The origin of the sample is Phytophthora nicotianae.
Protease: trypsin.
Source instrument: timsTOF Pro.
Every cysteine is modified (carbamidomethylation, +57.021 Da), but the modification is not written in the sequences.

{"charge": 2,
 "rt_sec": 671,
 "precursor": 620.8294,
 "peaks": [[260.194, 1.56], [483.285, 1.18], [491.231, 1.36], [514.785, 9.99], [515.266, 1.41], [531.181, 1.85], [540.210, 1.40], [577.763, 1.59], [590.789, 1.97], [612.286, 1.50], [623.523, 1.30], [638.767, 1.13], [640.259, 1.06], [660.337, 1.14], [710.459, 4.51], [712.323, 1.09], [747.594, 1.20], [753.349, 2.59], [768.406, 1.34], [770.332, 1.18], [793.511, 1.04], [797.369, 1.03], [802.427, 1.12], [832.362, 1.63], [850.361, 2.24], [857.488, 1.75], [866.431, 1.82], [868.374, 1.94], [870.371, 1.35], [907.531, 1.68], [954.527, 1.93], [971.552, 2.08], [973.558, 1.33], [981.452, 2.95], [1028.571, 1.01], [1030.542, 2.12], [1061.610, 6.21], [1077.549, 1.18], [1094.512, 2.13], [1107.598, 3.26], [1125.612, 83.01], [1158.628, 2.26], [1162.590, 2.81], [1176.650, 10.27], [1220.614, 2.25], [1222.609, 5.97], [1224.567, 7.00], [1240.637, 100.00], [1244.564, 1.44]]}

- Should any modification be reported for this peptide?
  Yes, record oxidation on M5.

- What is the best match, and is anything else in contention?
  DPGNM(ox)HTVILK (0.90)

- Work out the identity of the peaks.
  {"y2": 260.194, "b9^2+": 491.231, "y9^2+": 514.785, "b5": 531.181, "y6": 710.459, "b8-H2O": 850.361, "y7": 857.488, "b8": 868.374, "y8-NH3": 954.527, "y8": 971.552, "b9": 981.452, "y9": 1028.571, "b10-CH4SO": 1030.542, "y10-CH4SO": 1061.610, "b10": 1094.512, "y10-H2O": 1107.598, "y10": 1125.612, "parent": 1240.637}